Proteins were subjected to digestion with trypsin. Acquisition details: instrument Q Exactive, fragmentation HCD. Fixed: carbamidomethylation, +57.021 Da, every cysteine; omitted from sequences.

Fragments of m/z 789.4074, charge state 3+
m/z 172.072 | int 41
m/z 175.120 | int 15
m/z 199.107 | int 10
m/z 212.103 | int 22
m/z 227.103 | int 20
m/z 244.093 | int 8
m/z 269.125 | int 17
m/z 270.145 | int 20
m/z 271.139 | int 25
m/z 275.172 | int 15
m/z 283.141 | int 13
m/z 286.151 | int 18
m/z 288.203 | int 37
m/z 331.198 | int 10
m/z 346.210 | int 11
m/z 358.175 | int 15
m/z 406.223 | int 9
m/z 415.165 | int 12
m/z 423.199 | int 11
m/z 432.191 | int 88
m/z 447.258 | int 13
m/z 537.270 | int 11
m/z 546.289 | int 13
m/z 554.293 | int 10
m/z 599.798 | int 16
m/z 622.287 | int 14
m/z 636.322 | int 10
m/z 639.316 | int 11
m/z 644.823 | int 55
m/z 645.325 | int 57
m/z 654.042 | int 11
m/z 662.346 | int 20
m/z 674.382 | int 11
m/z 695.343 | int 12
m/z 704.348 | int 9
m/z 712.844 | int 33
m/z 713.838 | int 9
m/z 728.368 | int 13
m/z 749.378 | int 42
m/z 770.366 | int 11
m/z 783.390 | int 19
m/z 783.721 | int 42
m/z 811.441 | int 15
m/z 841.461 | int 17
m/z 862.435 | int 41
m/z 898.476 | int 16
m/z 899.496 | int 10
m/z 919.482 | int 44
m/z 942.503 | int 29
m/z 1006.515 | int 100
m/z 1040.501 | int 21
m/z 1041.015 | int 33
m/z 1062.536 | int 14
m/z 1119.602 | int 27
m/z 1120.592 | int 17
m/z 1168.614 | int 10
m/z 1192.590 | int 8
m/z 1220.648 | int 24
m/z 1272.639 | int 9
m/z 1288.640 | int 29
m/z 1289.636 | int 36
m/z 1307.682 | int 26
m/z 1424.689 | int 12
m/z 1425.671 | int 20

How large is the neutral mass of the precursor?
The m/z less the proton mass (1.00728), all multiplied by 3, is 2365.200 Da.

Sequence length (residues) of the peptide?
It contains 20 residues.

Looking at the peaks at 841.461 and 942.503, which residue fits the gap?
Observed 101.042, residue mass 101.048, matched to threonine (T).

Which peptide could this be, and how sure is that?
ERPPTFLTPEGNESHKEELR (90%)

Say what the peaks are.
175.120 y1, 288.203 y2, 546.289 y4, 674.382 y5, 811.441 y6, 406.223 y6^2+, 898.476 y7, 599.798 y10^2+, 1424.689 y12, 712.844 y12^2+, 1041.015 y18^2+, 286.151 b2, 728.368 b6, 841.461 b7, 942.503 b8, 1168.614 b10, 269.125 b2-NH3, 783.390 precursor-H2O^3+, 783.721 precursor-NH3^3+